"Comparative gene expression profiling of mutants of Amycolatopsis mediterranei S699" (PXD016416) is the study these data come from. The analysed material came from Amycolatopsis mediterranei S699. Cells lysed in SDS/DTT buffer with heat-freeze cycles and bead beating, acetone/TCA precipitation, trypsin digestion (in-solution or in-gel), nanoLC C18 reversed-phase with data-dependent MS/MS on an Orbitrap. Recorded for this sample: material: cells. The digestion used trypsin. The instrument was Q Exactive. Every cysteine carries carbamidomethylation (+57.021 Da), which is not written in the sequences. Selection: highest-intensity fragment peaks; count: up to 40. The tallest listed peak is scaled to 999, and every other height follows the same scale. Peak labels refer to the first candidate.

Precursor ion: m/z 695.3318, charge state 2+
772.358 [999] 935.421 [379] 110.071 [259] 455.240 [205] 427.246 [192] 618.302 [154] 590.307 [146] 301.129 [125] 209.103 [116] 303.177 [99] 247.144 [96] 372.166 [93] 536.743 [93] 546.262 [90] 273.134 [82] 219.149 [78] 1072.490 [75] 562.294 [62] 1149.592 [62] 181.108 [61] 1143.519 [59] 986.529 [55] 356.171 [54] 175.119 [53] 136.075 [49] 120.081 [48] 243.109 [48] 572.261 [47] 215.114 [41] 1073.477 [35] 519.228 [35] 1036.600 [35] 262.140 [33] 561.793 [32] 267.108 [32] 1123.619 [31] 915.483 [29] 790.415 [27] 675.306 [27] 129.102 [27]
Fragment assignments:
175.12	y1+
303.18	y2+
546.26	y5+
675.31	y6+
772.36	y7+
935.42	y8+
536.74	y9++
1143.52	y10+
572.26	y10++
247.14	b2+
455.24	b4+
618.30	b5+
219.15	a2+
427.25	a4+
590.31	a5+
181.11	internal AH-CO
209.10	internal AH
273.13	internal HY-CO
301.13	internal HY
356.17	internal FAH
372.17	internal AHY
110.07	Imm-H
120.08	Imm-F
136.08	Imm-Y
Rank 1: VFAHYPEGGEQR
Probability: 0.99
Chemical formula: C62H88N18O19
Calculated monoisotopic mass: 1388.6473 Da
Mass error: +1.2 ppm
Source protein: Tryptophan 2,3-dioxygenase (kynA, A0A9R0P3N4)
Residues: 133-144
Protein's organism: Amycolatopsis mediterranei